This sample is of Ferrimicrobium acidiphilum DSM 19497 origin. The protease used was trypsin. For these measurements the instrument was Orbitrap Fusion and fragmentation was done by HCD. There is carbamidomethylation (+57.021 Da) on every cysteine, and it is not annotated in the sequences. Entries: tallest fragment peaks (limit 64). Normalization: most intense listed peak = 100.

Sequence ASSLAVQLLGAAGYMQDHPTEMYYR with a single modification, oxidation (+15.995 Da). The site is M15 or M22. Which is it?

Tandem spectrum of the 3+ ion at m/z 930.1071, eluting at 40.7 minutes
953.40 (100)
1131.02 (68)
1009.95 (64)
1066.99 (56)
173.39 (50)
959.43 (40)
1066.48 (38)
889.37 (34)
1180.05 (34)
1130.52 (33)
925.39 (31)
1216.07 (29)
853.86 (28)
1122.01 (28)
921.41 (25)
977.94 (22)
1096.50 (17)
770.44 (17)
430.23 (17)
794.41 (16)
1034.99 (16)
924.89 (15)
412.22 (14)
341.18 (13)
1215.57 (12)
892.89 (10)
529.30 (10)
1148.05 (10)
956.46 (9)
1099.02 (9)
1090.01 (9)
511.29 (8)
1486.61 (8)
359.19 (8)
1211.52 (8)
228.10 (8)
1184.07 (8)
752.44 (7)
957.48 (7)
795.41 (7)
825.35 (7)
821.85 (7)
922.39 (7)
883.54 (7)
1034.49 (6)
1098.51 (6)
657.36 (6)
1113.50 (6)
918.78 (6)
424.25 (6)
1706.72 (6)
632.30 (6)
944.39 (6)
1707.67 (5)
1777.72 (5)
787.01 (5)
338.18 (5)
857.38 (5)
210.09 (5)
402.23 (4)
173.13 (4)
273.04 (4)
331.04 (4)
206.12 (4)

For y7 at 959.43, y8 at 1096.50 and y9 at 1211.52, M15 gives a match and placement on M22 gives none. The residue carrying it is M15: ASSLAVQLLGAAGYM(ox)QDHPTEMYYR.

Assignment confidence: 99%
Peaks accounted for:
| m/z | ion |
|---|---|
| 338.18 | y2 |
| 959.43 | y7 |
| 1096.50 | y8 |
| 1211.52 | y9 |
| 1486.61 | y11 |
| 825.35 | y12^2+ |
| 1706.72 | y13 |
| 853.86 | y13^2+ |
| 1777.72 | y14 |
| 889.37 | y14^2+ |
| 924.89 | y15^2+ |
| 953.40 | y16^2+ |
| 1009.95 | y17^2+ |
| 1066.48 | y18^2+ |
| 1130.52 | y19^2+ |
| 1180.05 | y20^2+ |
| 1215.57 | y21^2+ |
| 359.19 | b4 |
| 430.23 | b5 |
| 529.30 | b6 |
| 657.36 | b7 |
| 770.44 | b8 |
| 883.54 | b9 |
| 821.85 | y13-CH4SO^2+ |
| 857.38 | y14-CH4SO^2+ |
| 892.89 | y15-CH4SO^2+ |
| 921.41 | y16-CH4SO^2+ |
| 944.39 | y16-H2O^2+ |
| 977.94 | y17-CH4SO^2+ |
| 1034.49 | y18-CH4SO^2+ |
| 1122.01 | y19-NH3^2+ |
| 1148.05 | y20-CH4SO^2+ |
| 228.10 | b3-H2O |
| 341.18 | b4-H2O |
| 412.22 | b5-H2O |
| 511.29 | b6-H2O |
| 752.44 | b8-H2O |
| 402.23 | a5 |
| 925.39 | y15^2+ M+1 |
| 1066.99 | y18^2+ M+1 |
| 1131.02 | y19^2+ M+1 |
| 1216.07 | y21^2+ M+1 |